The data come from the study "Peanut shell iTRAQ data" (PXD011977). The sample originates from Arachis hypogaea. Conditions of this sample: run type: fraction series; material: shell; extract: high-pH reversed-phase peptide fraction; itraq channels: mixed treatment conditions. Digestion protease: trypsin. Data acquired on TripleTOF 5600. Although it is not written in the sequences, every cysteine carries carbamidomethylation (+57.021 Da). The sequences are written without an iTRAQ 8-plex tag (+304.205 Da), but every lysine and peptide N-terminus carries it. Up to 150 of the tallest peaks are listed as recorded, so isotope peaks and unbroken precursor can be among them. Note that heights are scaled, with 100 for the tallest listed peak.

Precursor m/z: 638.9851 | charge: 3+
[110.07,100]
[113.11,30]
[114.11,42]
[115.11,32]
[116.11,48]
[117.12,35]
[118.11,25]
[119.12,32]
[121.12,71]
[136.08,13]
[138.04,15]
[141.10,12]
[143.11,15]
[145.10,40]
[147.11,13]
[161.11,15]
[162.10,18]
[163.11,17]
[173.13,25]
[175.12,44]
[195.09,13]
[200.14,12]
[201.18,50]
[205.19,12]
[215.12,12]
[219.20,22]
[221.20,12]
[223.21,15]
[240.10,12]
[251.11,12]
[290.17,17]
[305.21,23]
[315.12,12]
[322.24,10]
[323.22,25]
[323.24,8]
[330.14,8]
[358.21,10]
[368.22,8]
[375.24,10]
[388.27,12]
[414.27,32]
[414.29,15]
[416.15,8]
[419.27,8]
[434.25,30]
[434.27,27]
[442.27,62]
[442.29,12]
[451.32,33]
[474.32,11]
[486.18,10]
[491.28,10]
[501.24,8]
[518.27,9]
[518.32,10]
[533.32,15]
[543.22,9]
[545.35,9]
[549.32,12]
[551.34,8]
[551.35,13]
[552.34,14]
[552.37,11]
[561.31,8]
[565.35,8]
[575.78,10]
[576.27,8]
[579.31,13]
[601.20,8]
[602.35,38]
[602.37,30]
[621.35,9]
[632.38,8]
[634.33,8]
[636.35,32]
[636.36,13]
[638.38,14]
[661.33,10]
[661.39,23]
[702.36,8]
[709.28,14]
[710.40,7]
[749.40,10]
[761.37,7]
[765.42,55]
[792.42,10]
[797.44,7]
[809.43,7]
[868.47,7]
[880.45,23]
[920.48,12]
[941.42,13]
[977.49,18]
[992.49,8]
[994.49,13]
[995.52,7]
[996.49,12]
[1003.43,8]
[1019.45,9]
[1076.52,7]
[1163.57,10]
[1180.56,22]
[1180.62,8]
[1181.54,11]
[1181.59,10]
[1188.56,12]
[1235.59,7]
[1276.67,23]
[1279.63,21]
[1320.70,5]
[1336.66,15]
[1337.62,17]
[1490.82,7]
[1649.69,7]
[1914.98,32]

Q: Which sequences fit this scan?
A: HHGVGENDYGAVSLR, 0.99

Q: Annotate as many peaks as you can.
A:
| m/z | ion |
|---|---|
| 110.07 | imm H |
| 113.11 | reporter ion |
| 114.11 | reporter ion |
| 115.11 | reporter ion |
| 116.11 | reporter ion |
| 117.12 | reporter ion |
| 118.11 | reporter ion |
| 119.12 | reporter ion |
| 136.08 | imm Y |
| 175.12 | y1+ |
| 290.17 | b2++ |
| 305.21 | intact tag |
| 358.21 | y3-NH3+ |
| 375.24 | y3+ |
| 442.27 | b1+ |
| 518.27 | b7++ |
| 551.34 | a2+ |
| 561.31 | b2-H2O+ |
| 575.78 | b8++ |
| 602.35 | y6+ |
| 636.35 | b3+ |
| 765.42 | y7+ |
| 880.45 | y8+ |
| 994.49 | y9+ |
| 1180.56 | y11+ |
| 1279.63 | y12+ |
| 1336.66 | y13+ |
| 1914.98 | prec+ |

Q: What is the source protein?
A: Sec16 Sec23-binding domain-containing protein (Ahy_B03g067491, A0A445A6Z6), residues 341 to 355.

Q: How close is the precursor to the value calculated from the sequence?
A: The theoretical value, m/z 638.9956, yields a relative error of -16.5 ppm.

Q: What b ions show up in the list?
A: b1, b2, b3, b7 and b8.

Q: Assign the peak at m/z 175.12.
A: That's y1+ at m/z 175.12, in other words the last residue (R), charge 1+.